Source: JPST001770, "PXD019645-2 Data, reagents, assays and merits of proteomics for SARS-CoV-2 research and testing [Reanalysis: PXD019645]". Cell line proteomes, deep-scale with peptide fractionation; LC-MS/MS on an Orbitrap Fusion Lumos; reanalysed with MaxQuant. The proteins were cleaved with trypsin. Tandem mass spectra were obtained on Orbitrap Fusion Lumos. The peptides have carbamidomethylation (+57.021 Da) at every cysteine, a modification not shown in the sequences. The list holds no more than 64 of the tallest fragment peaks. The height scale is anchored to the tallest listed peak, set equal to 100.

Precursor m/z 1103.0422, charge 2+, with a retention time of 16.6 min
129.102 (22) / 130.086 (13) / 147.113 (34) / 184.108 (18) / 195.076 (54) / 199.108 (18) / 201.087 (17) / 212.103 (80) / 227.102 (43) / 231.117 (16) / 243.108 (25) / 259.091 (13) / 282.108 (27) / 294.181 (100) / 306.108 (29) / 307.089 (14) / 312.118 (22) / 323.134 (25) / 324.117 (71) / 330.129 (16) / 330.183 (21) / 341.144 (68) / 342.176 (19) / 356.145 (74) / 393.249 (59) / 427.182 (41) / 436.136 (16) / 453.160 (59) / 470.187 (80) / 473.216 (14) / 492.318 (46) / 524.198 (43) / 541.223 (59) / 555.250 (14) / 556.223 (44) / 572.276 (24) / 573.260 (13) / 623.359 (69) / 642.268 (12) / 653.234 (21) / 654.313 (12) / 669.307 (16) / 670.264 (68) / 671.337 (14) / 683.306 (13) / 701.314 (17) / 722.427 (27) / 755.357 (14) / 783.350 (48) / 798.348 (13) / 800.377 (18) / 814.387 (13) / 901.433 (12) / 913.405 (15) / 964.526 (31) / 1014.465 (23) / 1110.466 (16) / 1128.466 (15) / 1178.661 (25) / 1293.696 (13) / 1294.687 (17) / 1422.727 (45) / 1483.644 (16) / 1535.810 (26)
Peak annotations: y1 at 147.11, y2 at 294.18, y3 at 393.25, y4 at 492.32, y5 at 623.36, y6 at 722.43, y8 at 964.53, y10 at 1178.66, y11 at 1293.70, y12 at 1422.73, y13 at 1535.81, b2 at 212.10, b3 at 341.14, b4 at 470.19, b5 at 541.22, b6 at 670.26, b7 at 783.35, b10 at 1128.47, b13 at 1483.64, y1-H2O at 129.10, y1-NH3 at 130.09, b2-NH3 at 195.08, b3-H2O at 323.13, b3-NH3 at 324.12, b4-NH3 at 453.16, b5-NH3 at 524.20, b6-NH3 at 653.23, b10-H2O at 1110.47, a2 at 184.11, a6 at 642.27, a7 at 755.36, PE-CO internal at 199.11, EA internal at 201.09, PE internal at 227.10, VM internal at 231.12, NQ internal at 243.11, EE internal at 259.09, EEA-H2O internal at 312.12, EEA internal at 330.13, VMV internal at 330.18, NQV internal at 342.18, PEE internal at 356.15, PEEA internal at 427.18, NQVM internal at 473.22, PEEAE internal at 556.22, PEEAEL internal at 669.31
Proposed peptide: NPEEAELEDTLNQVMVVFK (secure, 99%)
Modifications: none | Precursor mass error: +1.2 ppm | Matched intensity: 85% | Bond coverage: 16 of 18 | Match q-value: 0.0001 | Observed mass: 2204.070 Da | Residues whose order the peaks leave open: N1-P2, N12-Q13